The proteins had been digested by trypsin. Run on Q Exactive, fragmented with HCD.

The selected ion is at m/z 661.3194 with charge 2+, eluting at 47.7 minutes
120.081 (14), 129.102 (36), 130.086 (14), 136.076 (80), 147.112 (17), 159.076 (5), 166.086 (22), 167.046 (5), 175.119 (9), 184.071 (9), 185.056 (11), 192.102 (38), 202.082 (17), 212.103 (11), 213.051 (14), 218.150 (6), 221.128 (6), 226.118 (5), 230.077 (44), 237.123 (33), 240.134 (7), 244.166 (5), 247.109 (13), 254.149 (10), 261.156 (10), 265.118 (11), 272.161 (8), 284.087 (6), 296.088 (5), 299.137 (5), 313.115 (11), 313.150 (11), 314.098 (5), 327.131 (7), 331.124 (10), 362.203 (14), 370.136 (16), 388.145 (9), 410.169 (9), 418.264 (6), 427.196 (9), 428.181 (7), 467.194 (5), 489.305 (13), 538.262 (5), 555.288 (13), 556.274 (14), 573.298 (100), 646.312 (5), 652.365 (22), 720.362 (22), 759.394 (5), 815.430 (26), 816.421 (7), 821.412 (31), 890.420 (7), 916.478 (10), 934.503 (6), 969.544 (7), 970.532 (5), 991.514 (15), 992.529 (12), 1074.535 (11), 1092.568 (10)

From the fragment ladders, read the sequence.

The precursor's neutral mass is 1320.624 Da, given m/z 661.3194 and charge 2+.

y fragments, read from the C-terminus, starting with one water and one proton (19.018):
y1 147.112: +128.094 = K
y2 261.156: +114.044 = N
y3 362.203: +101.047 = T
y5 573.298: +211.095 = a gap, perhaps N + P
y6 720.362: +147.064 = F
y7 821.412: +101.050 = T
y8 934.503: +113.091 = L/I
y9 991.514: +57.011 = G
y10 1092.568: +101.054 = T
The gap from the last y ion to the whole peptide (MH+) is 229.06, which corresponds to a gap, perhaps D + N

b ladder, read from the N-terminal end, beginning with a proton (1.007):
b2 230.077: +229.070 = a gap, perhaps D + N
b3 331.124: +101.047 = T
b4 388.145: +57.021 = G

What the steps support is [229.070]TGLTF[211.095]TNK; they leave the rest open. L is written for L/I.

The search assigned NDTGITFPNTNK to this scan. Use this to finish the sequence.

229.070 Da is ND, whose residues add up to 229.070.
211.095 Da is PN, whose residues add up to 211.096.
Total: 1320.631 Da calculated, 1320.624 Da from the precursor.

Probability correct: 0.99
Explained peaks: y_1 +K at 147.11; y_2 +N at 261.16; y_3 +T at 362.20; y_5 +PN at 573.30; y_6 +F at 720.36; y_7 +T at 821.41; y_8 +I at 934.50; y_9 +G at 991.51; y_10 +T at 1092.57; b_2 +ND at 230.08; b_3 +T at 331.12; b_4 +G at 388.15; y_1-H2O at 129.10; y_1-NH3 at 130.09; y_5-H2O at 555.29; y_5-NH3 at 556.27; y_8-H2O at 916.48; b_2-NH3 at 213.05; b_3-H2O at 313.12; b_3-NH3 at 314.10; b_4-H2O at 370.14; a_2 at 202.08; TG internal at 159.08; PN internal at 212.10; TGI-H2O internal at 254.15; TGI internal at 272.16; PNT internal at 313.15; PNTN internal at 427.20; imm F at 120.08